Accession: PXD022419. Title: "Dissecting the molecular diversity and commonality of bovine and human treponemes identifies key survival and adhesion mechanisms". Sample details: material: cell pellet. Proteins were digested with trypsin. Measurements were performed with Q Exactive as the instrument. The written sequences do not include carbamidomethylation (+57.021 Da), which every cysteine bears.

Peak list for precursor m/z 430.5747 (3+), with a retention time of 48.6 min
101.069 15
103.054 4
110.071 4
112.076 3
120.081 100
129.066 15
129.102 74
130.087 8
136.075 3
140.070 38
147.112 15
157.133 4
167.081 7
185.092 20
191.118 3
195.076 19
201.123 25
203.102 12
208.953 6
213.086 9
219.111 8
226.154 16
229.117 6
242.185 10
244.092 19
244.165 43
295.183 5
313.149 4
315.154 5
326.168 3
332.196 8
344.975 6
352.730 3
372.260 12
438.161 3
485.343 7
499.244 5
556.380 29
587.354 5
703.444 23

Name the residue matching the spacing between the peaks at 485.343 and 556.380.
A residue mass of 71.037, that of alanine (A), matches the observed gap of 71.037.

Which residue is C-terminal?
Lysine (K)

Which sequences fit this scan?
ETGADLFALKPK
Reliability: 99%
Runners-up: nothing close

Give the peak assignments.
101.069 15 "int GA-CO"
103.054 4 "unknown"
110.071 4 "unknown"
112.076 3 "unknown"
120.081 100 "imm(F)"
129.066 15 "int GA"
129.102 74 "y1-H2O"
130.087 8 "y1-NH3"
136.075 3 "unknown"
140.070 38 "unknown"
147.112 15 "y1"
157.133 4 "unknown"
167.081 7 "unknown"
185.092 20 "unknown"
191.118 3 "int FA-CO"
195.076 19 "unknown"
201.123 25 "int DL-CO"
203.102 12 "a2"
208.953 6 "unknown"
213.086 9 "b2-H2O"
219.111 8 "int FA"
226.154 16 "y2-H2O"
229.117 6 "int DL"
242.185 10 "int LK"
244.092 19 "int GAD"
244.165 43 "y2"
295.183 5 "unknown"
313.149 4 "unknown"
315.154 5 "unknown"
326.168 3 "unknown"
332.196 8 "int LFA"
344.975 6 "unknown"
352.730 3 "unknown"
372.260 12 "y3"
438.161 3 "unknown"
485.343 7 "y4"
499.244 5 "unknown"
556.380 29 "y5"
587.354 5 "unknown"
703.444 23 "y6"

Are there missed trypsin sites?
Missed sites: 0.

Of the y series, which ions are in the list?
y1, y2, y3, y4, y5 and y6.